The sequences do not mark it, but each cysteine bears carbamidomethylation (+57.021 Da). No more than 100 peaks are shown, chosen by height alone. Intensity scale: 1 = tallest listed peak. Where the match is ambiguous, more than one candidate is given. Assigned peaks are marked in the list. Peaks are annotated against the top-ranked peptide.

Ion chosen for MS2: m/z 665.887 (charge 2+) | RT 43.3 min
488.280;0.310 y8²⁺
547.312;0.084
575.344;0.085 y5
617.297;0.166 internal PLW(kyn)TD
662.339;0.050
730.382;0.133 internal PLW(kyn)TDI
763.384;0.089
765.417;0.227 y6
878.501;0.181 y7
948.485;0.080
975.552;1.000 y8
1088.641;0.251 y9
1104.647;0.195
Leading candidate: IELPLW(kyn)TDIVK
Confidence: good, 90%
Monoisotopic mass: 1329.7544 Da
Explained intensity: 83%
Cleavages seen: 5 of 10
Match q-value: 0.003
Neutral mass: 1329.759 Da

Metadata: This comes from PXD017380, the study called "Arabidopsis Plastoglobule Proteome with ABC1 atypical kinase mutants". The sample derives from Arabidopsis thaliana. Sample conditions: strain: Col-0; time: 2.5 weeks growth; medium: soil, 16 hour photoperiod. enzyme=trypsin. Instrument | Q Exactive.